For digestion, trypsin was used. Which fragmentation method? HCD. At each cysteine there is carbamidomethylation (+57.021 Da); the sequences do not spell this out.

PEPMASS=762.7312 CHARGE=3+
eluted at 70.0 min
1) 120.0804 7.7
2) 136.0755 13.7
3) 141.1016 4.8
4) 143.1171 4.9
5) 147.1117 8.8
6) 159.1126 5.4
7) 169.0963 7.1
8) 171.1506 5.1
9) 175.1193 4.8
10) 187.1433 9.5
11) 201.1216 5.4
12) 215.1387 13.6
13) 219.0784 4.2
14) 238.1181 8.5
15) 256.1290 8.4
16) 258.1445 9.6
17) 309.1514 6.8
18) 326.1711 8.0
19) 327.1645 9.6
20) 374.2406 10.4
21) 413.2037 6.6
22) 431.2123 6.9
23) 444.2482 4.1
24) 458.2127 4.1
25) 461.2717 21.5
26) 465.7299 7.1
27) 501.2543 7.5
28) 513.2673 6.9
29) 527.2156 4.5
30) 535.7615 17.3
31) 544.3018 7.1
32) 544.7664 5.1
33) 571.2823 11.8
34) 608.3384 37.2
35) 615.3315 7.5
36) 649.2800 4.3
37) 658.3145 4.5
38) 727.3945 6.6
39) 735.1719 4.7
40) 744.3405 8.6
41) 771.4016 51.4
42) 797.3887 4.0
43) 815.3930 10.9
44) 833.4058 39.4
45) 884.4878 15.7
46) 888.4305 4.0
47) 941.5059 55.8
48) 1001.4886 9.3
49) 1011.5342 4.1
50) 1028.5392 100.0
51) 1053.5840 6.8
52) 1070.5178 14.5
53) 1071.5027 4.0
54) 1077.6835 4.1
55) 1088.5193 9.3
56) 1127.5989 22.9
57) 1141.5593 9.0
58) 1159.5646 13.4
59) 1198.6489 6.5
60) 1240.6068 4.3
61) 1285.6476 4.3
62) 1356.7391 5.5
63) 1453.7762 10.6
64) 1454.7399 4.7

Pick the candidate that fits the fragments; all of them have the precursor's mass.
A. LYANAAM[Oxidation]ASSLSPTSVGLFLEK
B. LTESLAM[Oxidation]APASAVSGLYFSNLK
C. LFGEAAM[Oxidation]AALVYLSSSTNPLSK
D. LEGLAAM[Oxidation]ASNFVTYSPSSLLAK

Answer B: LTESLAM[Oxidation]APASAVSGLYFSNLK. b and y ions with a match: 1 for A, 21 for B, 1 for C and 1 for D.

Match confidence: 99%
Peak labels: 147.1117 [y1 +K] | 374.2406 [y3 +NL] | 461.2717 [y4 +S] | 608.3384 [y5 +F] | 771.4016 [y6 +Y] | 884.4878 [y7 +L] | 941.5059 [y8 +G] | 1028.5392 [y9 +S] | 1127.5989 [y10 +V] | 1198.6489 [y11 +A] | 1356.7391 [y13 +AS] | 1453.7762 [y14 +P] | 727.3945 [y14++] | 215.1387 [b2 +LT] | 431.2123 [b4 +ES] | 544.3018 [b5 +L] | 615.3315 [b6 +A] | 833.4058 [b8 +M[Oxidation]A] | 1001.4886 [b10 +PA] | 1088.5193 [b11 +S] | 1159.5646 [b12 +A] | 444.2482 [y4-NH3] | 1011.5342 [y9-NH3] | 326.1711 [b3-H2O] | 413.2037 [b4-H2O] | 815.3930 [b8-H2O] | 1070.5178 [b11-H2O] | 1141.5593 [b12-H2O] | 1240.6068 [b13-H2O] | 187.1433 [a2] | 141.1016 [internal AP-CO] | 169.0963 [internal AP] | 201.1216 [internal SL] | 219.0784 [internal AM[Oxidation]] | 238.1181 [internal PAS-H2O] | 256.1290 [internal PAS] | 258.1445 [internal SAV] | 327.1645 [internal APAS] | 513.2673 [internal PASAVS] | 120.0804 [imm(F)] | 136.0755 [imm(Y)]